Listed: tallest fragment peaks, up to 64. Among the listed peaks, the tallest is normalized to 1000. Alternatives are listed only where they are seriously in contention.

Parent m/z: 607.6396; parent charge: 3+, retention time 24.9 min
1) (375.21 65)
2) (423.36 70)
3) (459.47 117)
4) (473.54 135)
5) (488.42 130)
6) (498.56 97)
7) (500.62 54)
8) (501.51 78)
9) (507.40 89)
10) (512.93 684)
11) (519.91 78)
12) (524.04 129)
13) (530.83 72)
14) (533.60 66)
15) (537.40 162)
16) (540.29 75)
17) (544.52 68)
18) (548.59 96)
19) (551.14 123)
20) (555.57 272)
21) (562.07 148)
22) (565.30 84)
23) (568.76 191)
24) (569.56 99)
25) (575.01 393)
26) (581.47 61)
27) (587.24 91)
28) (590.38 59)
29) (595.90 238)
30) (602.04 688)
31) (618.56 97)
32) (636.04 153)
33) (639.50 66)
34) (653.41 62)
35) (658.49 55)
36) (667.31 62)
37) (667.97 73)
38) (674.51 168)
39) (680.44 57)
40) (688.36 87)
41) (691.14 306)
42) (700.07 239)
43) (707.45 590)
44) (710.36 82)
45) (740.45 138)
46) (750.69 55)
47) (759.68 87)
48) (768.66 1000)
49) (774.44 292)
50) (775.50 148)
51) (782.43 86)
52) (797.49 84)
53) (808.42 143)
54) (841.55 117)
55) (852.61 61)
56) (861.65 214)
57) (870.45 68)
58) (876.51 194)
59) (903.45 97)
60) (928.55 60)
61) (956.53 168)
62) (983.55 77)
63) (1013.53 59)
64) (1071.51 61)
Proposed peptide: VWHQAE(cam)HTTADLVTR
Assignment confidence: 70%
Precursor neutral mass: 1819.897 Da
Annotated peaks:
375.21,y(3)+
423.36,b(3)+
473.54,b(7)++
488.42,y(4)+
507.40,y(9)++
512.93,y(13)+++
524.04,b(8)++
565.30,b(9)-H2O++
602.04,precursor-H2O+++
636.04,y(11)++
658.49,b(11)-H2O++
667.31,b(11)++
674.51,y(6)+
691.14,y(12)-H2O++
700.07,y(12)++
768.66,y(13)++
808.42,b(6)+
852.61,y(14)-H2O++
861.65,y(14)++
876.51,y(8)+
1013.53,y(9)+

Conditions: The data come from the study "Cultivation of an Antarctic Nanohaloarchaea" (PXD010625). Conditions of this sample: run type: fraction series; organism: Candidatus Nanohaloarchaeum antarcticus with Halorubrum lacusprofundi (enrichment co-culture); material: cells (whole cell protein extract); extract: SDS-PAGE gel slice, in-gel trypsin digest; fraction: gel slice 52-95 kDa. Peptides were produced with trypsin as the protease. Instrument | Orbitrap Fusion Lumos. Fragment tolerance: 0.5 m/z.